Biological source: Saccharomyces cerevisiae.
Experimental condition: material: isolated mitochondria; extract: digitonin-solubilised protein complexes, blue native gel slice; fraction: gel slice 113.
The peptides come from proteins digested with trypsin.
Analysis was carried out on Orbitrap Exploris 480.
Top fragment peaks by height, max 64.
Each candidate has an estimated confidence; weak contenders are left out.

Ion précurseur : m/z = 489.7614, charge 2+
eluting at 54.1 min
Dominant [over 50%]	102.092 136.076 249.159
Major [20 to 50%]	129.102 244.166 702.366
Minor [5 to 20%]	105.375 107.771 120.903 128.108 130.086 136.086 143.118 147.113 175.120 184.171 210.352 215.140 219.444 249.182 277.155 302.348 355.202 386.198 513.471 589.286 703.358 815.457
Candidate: YLLSEEPK
Posterior probability: 99%
Competing matches: none
Chemical formula: C45H71N9O15
Error: +1.3 ppm
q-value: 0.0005
Source protein: 3-hydroxy-3-methylglutaryl-coenzyme A reductase 2 (HMG2, P12684)
Protein's organism: Saccharomyces cerevisiae
Measured neutral mass: 977.508 Da
Annotation:
129.102 y1-H2O
130.086 y1-NH3
136.076 imm. Y
147.113 y1
244.166 y2
249.159 a2
277.155 b2
355.202 y3-H2O
589.286 y5
702.366 y6
815.457 y7